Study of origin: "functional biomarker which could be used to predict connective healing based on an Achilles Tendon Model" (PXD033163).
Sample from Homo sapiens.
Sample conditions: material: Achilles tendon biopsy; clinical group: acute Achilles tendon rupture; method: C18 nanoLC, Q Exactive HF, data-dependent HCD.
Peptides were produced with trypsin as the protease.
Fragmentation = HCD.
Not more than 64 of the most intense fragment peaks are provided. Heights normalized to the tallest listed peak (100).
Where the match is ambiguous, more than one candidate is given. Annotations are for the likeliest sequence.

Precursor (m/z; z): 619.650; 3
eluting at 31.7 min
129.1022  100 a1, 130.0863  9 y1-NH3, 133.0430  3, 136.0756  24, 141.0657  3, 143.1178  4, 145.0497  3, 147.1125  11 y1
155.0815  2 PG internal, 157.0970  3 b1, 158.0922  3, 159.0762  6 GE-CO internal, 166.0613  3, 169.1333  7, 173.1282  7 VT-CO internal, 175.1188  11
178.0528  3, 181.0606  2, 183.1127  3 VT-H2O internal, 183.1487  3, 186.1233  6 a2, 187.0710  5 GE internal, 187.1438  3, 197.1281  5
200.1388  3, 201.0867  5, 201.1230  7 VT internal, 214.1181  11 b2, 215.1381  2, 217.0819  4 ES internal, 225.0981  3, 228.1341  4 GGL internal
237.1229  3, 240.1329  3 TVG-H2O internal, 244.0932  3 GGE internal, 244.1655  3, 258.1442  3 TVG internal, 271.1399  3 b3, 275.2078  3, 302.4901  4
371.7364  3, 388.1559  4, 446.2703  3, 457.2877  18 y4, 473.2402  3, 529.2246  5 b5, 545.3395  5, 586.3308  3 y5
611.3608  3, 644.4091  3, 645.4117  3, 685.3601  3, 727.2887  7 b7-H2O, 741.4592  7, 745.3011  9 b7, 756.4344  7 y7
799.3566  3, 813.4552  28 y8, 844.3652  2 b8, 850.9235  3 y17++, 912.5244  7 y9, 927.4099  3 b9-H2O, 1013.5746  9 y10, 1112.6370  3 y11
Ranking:
1. [Carbamidomethyl]-VGGEESEVTVGGLEPGRK: probable
PTMs: carbamidomethylation on the N-terminus; Molecular formula: C77H129N23O30; Calculated mass: 1855.9276 Da; Intensity explained: 67%; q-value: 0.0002; Source protein: Tenascin-X (TNXB, P22105); Observed mass: 1855.928 Da; Order taken from the database: S6-E7, G12-L13, P15-R17